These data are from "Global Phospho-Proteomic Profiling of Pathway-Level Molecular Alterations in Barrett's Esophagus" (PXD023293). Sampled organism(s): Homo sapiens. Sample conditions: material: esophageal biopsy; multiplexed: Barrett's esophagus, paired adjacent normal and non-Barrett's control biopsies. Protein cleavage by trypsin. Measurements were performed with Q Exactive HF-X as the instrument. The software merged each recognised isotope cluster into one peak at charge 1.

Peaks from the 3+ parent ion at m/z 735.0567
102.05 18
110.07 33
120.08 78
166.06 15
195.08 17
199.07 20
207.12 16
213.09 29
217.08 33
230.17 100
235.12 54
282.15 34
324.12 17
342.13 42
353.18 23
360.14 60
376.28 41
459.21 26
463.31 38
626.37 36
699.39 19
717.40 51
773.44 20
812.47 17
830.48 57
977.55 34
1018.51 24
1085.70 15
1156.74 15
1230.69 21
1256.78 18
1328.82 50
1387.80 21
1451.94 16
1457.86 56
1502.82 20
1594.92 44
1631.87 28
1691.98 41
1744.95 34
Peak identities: 376.28 y1+ | 463.31 y2+ | 626.37 y3+ | 773.44 y4+ | 1387.80 y7+ | 1502.82 y8+ | 1631.87 y9+ | 1744.95 y10+ | 360.14 b3+ | 459.21 b4+ | 213.09 b2-H2O+ | 342.13 b3-H2O+ | 102.05 imm(E) | 120.08 imm(F) | 230.17 cleaved tag
Sequence: [+42.0106]-TSEVIEDEK[+229.1629]QFYSK[+229.1629], probability 0.99
Modifications: acetylation on the N-terminus, a TMT 6/10/11-plex tag on K9 and a TMT 6/10/11-plex tag on K14 | Monoisotopic mass: 2202.1462 Da | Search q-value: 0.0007 | Protein match: N-terminal Xaa-Pro-Lys N-methyltransferase 1 (NTMT1, Q9BV86) | Residues: 2-15 | Species: Homo sapiens | Precursor neutral mass: 2202.148 Da